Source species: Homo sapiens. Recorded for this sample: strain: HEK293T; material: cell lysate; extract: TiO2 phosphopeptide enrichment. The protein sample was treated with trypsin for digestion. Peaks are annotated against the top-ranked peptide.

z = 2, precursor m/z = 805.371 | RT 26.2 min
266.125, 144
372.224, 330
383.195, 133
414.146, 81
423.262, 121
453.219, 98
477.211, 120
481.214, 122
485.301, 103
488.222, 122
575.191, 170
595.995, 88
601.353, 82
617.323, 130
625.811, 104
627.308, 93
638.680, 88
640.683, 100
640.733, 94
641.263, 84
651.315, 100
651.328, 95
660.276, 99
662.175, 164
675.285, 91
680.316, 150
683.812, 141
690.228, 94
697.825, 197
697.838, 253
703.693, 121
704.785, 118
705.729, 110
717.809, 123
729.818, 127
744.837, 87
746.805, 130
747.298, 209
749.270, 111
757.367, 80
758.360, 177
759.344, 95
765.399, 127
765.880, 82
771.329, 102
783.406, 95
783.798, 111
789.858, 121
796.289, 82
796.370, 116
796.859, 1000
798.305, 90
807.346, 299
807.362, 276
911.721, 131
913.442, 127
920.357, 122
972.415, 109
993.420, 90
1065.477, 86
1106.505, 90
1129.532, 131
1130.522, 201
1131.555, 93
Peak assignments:
453.22	a4+
481.21	b4+
617.32	y5+
651.32	b6+
675.29	b11++
697.83	y11++
796.37	p-H2O++
796.86	p-NH3++
993.42	b8+
1106.51	b9+
1129.53	y9+
Candidate sequences:
#1 TNHQGIY(+79.97)VLQDNK - very strong
Modified residues: phosphorylation on Y7
Elemental formula: C66H105N20O25P
Theoretical neutral mass: 1608.7297 Da
Bonds covered: 6 of 12
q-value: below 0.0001